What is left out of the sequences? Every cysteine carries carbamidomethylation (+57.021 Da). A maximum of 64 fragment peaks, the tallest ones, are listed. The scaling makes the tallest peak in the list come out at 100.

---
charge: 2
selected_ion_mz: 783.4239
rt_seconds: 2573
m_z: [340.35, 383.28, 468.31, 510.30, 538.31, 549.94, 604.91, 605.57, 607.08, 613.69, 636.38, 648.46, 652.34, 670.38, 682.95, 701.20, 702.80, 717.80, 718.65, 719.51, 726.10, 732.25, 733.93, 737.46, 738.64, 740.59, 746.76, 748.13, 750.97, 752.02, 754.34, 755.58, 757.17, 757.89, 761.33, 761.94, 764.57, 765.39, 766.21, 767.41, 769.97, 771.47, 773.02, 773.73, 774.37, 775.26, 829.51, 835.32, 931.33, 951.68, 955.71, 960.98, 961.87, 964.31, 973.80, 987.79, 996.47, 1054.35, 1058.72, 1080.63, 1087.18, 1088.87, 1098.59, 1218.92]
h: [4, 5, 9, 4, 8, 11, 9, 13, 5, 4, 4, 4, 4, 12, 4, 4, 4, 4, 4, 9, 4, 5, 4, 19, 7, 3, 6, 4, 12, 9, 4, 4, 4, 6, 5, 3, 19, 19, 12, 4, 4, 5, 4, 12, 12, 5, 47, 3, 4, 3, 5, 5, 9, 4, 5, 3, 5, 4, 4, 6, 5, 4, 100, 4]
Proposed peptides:
#1 LLLQPGDPHSFSVR, 0.90
Chemical formula: C71H112N20O20 | Calculated mass: 1564.8362 Da | Error: -1.9 ppm | Bonds covered: 5 of 13 | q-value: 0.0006 | Protein: Transcription elongation factor S-II, putative (28H13.140, Q586X9) | Residues: 322-335 | Protein's organism: Trypanosoma brucei
Fragment annotation: 340.35 (b_3), 468.31 (b_4), 549.94 (y_10 2+), 604.91 (y_11-H2O 2+), 670.38 (y_12 2+), 719.51 (b_7-H2O), 737.46 (b_7), 738.64 (b_7 M+1), 774.37 (parent-H2O 2+), 829.51 (y_7), 1058.72 (b_10), 1080.63 (y_10-H2O), 1098.59 (y_10)

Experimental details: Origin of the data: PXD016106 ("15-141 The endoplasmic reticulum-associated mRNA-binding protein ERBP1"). The biological material was derived from Trypanosoma brucei. Experimental condition: material: bloodstream-form cells, affinity-purified protein complexes; extract: tandem affinity purification eluate. The peptides come from proteins digested with trypsin. The mass spectrometer used was LTQ Orbitrap, with CID as the fragmentation method. Expect fragment mass errors of up to 0.5 m/z.